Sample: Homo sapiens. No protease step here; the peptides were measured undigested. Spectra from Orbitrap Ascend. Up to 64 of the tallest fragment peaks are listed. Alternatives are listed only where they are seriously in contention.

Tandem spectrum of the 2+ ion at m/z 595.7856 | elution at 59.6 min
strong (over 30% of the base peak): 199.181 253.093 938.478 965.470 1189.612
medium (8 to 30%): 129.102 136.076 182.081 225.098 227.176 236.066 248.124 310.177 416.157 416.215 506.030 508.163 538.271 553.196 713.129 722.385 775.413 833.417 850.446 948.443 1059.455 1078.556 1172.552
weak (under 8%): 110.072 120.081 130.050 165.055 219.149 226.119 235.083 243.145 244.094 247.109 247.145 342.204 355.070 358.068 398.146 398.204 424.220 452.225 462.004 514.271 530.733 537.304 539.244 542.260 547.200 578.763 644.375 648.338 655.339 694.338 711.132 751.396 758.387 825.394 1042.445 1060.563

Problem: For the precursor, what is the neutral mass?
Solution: By the relation M = (m/z − 1.00728) × 2, M is 1189.557 Da.

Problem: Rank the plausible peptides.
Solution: DHYMLRENL
Est. probability: 0.99

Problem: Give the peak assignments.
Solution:
- immonium H, 110.072
- immonium Y, 136.076
- a2, 225.098
- b2-H2O, 235.083
- b2, 253.093
- b3-H2O, 398.146
- b3, 416.157
- y8++, 538.271
- b4, 547.200
- y5, 644.375
- y6-NH3, 758.387
- y6, 775.413
- y7, 938.478
- b8-NH3, 1042.445
- b8, 1059.455
Probable second peptide in the scan: LLDQGQLNKY, 2+, precursor 596.32. Ions: y1 182.081, b2 227.176, y2 310.177, b3 342.204, y3 424.220, y4 537.304, b6 655.339, y6 722.385, y7 850.446, y8 965.470, y9 1078.556